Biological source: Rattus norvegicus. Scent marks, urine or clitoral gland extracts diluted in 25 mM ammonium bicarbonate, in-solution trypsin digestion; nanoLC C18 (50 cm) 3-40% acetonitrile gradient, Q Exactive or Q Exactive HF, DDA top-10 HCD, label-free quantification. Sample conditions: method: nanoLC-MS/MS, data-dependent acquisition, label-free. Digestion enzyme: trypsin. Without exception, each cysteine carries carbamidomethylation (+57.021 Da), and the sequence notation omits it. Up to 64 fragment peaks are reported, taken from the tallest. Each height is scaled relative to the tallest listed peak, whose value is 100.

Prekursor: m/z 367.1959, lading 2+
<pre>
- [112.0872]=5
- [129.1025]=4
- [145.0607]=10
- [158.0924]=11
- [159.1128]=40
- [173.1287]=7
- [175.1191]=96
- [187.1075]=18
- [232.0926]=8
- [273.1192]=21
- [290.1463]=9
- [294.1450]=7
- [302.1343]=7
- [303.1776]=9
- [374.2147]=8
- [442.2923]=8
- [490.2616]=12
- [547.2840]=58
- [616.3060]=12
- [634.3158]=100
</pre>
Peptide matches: {"SVSLGDR": "65%", "VSGESVR": "10%"}
Another sequence also explains some of the peaks.
Neutral mass: 732.377 Da
Fragment ions, taking the likeliest candidate:
mz,ion
175.1191,y1 +R
290.1463,y2 +D
547.2840,y5 +SLG
187.1075,b2 +SV
158.0924,y1-17
273.1192,y2-17
159.1128,a2
112.0872,R-17 immonium